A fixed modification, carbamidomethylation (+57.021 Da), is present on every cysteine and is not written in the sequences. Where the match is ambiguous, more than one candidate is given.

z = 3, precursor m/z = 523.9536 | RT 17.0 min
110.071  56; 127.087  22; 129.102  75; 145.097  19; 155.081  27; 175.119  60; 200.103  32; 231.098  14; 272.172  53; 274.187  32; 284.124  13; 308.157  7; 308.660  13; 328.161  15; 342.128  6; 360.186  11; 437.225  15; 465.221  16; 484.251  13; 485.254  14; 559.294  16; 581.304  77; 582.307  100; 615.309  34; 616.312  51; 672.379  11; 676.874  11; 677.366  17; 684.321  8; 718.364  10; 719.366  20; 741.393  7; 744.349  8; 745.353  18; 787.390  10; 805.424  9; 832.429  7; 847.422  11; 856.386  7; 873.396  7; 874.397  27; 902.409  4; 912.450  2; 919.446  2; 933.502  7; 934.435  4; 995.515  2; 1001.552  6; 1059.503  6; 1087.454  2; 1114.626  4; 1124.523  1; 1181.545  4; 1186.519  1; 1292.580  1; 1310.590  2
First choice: AQQQLNSKLQQQR, secure
Molecular formula: C64H112N24O22 | Calculated monoisotopic mass: 1568.8383 Da | Precursor error: +0.4 ppm | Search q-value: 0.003 | Protein: STE20-like serine/threonine-protein kinase (SLK, Q9H2G2) | Neutral mass: 1568.839 Da | Stretches of unproven order: A1-Q2, N6-K8
Fragment assignments: 175.119 is y1; 559.294 is y4; 672.379 is y5; 1001.552 is y8; 1114.626 is y9; 200.103 is b2; 328.161 is b3; 676.874 is y11-H2O^2; 677.366 is y11-NH3^2; 741.393 is y12-NH3^2

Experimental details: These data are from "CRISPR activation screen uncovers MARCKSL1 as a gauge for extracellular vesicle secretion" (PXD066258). Sample: Homo sapiens. Proteins were subjected to digestion with trypsin. Fragment ions were generated by HCD.